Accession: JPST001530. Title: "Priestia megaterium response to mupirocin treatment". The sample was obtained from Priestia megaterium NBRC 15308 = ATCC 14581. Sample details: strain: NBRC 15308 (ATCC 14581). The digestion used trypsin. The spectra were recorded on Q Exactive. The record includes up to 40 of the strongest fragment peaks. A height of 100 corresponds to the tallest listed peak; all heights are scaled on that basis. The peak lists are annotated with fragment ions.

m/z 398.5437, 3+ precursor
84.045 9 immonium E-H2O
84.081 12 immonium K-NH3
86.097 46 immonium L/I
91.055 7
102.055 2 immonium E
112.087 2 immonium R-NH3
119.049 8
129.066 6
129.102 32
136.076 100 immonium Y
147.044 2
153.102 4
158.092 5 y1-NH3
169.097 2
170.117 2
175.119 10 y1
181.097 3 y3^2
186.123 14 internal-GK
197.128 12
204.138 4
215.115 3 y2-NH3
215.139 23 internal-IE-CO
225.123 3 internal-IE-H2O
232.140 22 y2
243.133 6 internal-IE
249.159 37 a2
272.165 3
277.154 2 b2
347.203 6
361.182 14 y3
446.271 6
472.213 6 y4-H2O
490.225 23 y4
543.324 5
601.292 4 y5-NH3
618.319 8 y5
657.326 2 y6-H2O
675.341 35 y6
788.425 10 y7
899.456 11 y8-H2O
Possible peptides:
#1 YIEIGKEEGR (99%)
Modified residues: none | Precursor mass error: +0.4 ppm | Explained intensity: 80% | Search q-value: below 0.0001 | Neutral mass: 1192.609 Da | Order not shown by the fragments: Y1-I2